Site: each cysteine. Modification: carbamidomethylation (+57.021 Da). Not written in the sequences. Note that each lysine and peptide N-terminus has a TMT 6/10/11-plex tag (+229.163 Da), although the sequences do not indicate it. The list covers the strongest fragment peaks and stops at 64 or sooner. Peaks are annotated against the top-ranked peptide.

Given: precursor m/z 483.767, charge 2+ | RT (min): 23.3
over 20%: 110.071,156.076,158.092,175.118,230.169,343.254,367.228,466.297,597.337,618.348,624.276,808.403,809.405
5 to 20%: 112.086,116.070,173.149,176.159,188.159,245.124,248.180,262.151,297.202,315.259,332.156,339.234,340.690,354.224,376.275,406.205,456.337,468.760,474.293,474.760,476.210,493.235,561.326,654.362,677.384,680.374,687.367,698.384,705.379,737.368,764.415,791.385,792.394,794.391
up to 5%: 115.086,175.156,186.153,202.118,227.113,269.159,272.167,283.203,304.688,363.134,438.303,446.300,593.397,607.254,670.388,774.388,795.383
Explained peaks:
175.118 → y1 +R
262.151 → y2 +S
406.205 → y4 +GS
493.235 → y5 +S
624.276 → y6 +M
343.254 → b1 +L
474.293 → b2 +M
561.326 → b3 +S
618.348 → b4 +G
705.379 → b5 +S
158.092 → y1-NH3
245.124 → y2-NH3
332.156 → y3-NH3
476.210 → y5-NH3
607.254 → y6-NH3
687.367 → b5-H2O
315.259 → a1
446.300 → a2
677.384 → a5
474.760 → precursor-H2O(2+)
363.134 → MSGS internal
112.086 → immonium R-NH3
230.169 → intact tag
Proposed sequence: LMSGSSR (prob. 0.99)
Monoisotopic mass: 965.5167 Da; Cleavages seen: 6 of 6; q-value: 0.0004; Measured neutral mass: 965.519 Da; Order not fixed by the main ion series: none

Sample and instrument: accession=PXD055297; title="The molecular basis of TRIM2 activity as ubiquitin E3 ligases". Species listed for the study: Homo sapiens and Mus musculus. The sample: method: TMT isobaric labelling, high pH reversed-phase fractionation, nanoLC-MS/MS DDA; fraction: fraction 11. Protease: trypsin. Ion dissociation was performed by HCD.